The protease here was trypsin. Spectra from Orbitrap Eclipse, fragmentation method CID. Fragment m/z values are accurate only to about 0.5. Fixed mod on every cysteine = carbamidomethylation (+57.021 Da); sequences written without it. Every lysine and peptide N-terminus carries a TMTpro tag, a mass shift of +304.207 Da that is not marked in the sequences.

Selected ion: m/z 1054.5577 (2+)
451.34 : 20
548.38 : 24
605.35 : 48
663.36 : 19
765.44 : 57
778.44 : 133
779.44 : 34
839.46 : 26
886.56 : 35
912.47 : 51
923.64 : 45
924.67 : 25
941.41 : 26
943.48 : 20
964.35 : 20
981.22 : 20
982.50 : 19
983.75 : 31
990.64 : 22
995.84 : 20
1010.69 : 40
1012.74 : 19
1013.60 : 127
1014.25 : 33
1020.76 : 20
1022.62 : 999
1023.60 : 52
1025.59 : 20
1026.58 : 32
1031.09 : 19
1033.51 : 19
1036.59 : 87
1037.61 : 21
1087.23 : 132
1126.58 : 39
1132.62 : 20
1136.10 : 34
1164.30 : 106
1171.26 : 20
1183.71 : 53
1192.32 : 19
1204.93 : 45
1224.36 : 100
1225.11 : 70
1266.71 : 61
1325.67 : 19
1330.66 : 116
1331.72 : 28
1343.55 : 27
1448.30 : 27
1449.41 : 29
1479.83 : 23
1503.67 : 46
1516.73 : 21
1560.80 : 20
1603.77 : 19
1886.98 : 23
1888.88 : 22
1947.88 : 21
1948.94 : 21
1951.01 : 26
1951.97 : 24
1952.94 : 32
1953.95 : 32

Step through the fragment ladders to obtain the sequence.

Precursor neutral mass is 2107.101 Da (m/z 1054.5577, charge state 2+).

With water plus a proton (19.018) as the starting point, the y ladder from the C-terminus reads:
y1 451.34: +432.32 = K(+304.21)
y2 548.38: +97.04 = P
y3 605.35: +56.97 = G
y4 765.44: +160.09 = C(+57.02)
y5 912.47: +147.03 = F
y6 1013.60: +101.13 = T
y7 1126.58: +112.98 = L/I
y9 1330.66: +204.08 = a gap that may be F + G, or G + M(+15.99) (this step gives no order)
y? 1516.73: +186.07 = a gap that may be W, or A + D, or E + G, or S + V (this step gives no order)
y? 1603.77: +87.04 = S
Taking the last y ion from MH+ leaves 504.34 = a gap that may be A + E, or L/I + S, or T + V, after taking off the terminal +304.21 (this step gives no order)

b ladder from the N-terminus, baseline proton = 1.007:
b? 663.36: +662.35 = an unassigned stretch
b? 778.44: +115.08 = D
b? 982.50: +204.06 = a gap that may be F + G, or G + M(+15.99) (this step gives no order)
b? 1343.55: +361.05 = an unassigned stretch
b? 1503.67: +160.12 = C(+57.02)
b? 1560.80: +57.13 = G
From: last b ion; to: whole peptide (MH+ - H2O); difference: 529.30 = a gap that may be K(+304.21) + P (this step gives no order)

From b 663.36, y 1516.73 and the neutral mass: 70.97 = A

Partial sequence: {504.34}SAD{204.06}LTFCGPK. Read L as L or I.

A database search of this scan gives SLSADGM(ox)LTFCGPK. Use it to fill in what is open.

The gap of 504.34 is (tmtpro)-SL, calculated 504.323.
The gap of 204.06 is GM(ox), calculated 204.057.
Its calculated mass is 2107.094 Da, and the precursor gives 2107.101.

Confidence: firm
Explained peaks: b5 at 778.44, y6 at 1013.60, y9 at 1330.66, y4 at 765.44, y5 at 912.47, y3 at 605.35, b11 at 1503.67, y7 at 1126.58, b5 M+1 at 779.44, y9 M+1 at 1331.72, b10 at 1343.55, y2 at 548.38, y11 at 1516.73, y1 at 451.34, b12 at 1560.80, b4 at 663.36, b10-H2O at 1325.67, b7 at 982.50, y12 at 1603.77